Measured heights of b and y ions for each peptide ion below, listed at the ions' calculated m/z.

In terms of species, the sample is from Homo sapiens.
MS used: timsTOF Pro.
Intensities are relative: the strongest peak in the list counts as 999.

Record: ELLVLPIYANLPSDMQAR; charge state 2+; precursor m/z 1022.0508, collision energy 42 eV
455.286  764 (b4)
568.370  599 (b5)
665.423  460 (b6)
707.314  556 (y6)
804.367  999 (y7)
941.571  565 (b8)
1102.531  764 (y10)

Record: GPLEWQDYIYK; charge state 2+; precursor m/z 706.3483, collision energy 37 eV
310.176  699 (y2)
701.350  308 (y5)
711.346  782 (b6)
829.409  749 (y6)
1015.488  450 (y7)
1144.531  999 (y8)
1257.615  358 (y9)

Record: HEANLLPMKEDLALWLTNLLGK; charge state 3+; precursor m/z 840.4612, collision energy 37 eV
317.218  475 (y3)
544.345  405 (y5)
565.273  486 (b5)
582.298  400 (b10 2+)
639.811  508 (b11 2+)
645.393  362 (y6)
678.357  999 (b6)
696.353  459 (b12 2+)
731.872  373 (b13 2+)
743.419  389 (y13 2+)
758.477  437 (y7)
788.414  540 (b14 2+)
906.450  389 (b8)
944.556  59 (y8)
1127.137  113 (y20 2+)
1158.625  394 (b20 2+)
1191.659  221 (y21 2+)
1356.789  286 (y12)

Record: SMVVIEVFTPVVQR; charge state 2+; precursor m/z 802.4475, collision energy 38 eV
219.080  385 (b2)
318.148  567 (b3)
417.217  999 (b4)
530.301  356 (b5)
598.367  466 (y5)
659.343  440 (b6)
699.415  711 (y6)
758.412  347 (b7)
846.483  478 (y7)
905.480  262 (b8)
945.552  267 (y8)
1074.594  237 (y9)
1187.678  127 (y10)
1385.815  38 (y12)

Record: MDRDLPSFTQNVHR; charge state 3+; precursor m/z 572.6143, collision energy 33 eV
364.673  986 (b6 2+)
518.203  999 (b4)
525.289  274 (y4)
631.287  299 (b5)
653.348  337 (y5)
754.395  477 (y6)
771.362  356 (b13 2+)
815.372  414 (b7)
962.440  796 (b8)
988.496  484 (y8)
1063.488  121 (b9)

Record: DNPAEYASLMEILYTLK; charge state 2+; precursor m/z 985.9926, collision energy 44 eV
230.077  212 (b2)
327.130  322 (b3)
361.245  377 (y3)
398.167  563 (b4)
524.308  470 (y4)
527.210  999 (b5)
637.392  326 (y5)
690.273  618 (b6)
750.476  533 (y6)
761.310  517 (b7)
848.342  237 (b8)
879.519  309 (y7)
961.426  161 (b9)
1010.559  300 (y8)
1281.712  203 (y11)
1444.776  207 (y12)

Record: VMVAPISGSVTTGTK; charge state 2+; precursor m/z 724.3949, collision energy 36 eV
231.116  800 (b2)
330.185  683 (b3)
401.222  463 (b4)
406.230  433 (y4)
507.277  999 (y5)
693.378  88 (y7)
698.391  375 (b7)
750.399  323 (y8)
837.431  500 (y9)
950.515  411 (y10)
1047.568  992 (y11)
1118.605  668 (y12)
1217.674  382 (y13)